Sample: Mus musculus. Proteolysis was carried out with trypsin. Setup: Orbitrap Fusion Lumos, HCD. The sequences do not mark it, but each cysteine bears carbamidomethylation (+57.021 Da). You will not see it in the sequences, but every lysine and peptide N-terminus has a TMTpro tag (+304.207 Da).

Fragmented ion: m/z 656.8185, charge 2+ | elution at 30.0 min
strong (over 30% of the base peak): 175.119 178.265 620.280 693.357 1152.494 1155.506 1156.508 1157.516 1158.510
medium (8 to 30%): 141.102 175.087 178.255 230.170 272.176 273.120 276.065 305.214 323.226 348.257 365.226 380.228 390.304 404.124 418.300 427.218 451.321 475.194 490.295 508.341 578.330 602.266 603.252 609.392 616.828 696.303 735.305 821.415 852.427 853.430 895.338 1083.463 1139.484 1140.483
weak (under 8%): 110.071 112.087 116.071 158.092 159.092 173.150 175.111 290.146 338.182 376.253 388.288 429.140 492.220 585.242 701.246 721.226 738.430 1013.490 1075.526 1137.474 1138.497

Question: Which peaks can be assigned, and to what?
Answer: 175.12 [y1+ +R], 290.15 [y2+ +D], 492.22 [y3+ +W(ox)], 620.28 [y4+ +Q], 735.31 [y5+ +D], 895.34 [y6+ +C], 418.30 [b1+ +I], 578.33 [b2+ +C], 693.36 [b3+ +D], 821.42 [b4+ +Q], 158.09 [y1-NH3+], 273.12 [y2-NH3+], 475.19 [y3-NH3+], 602.27 [y4-H2O+], 603.25 [y4-NH3+], 390.30 [a1+], 404.12 [internal-CDQ], 112.09 [immonium R-NH3], 159.09 [immonium W], 305.21 [tag ion]

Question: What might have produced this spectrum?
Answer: ICDQW(ox)DR
Confidence: good, 90%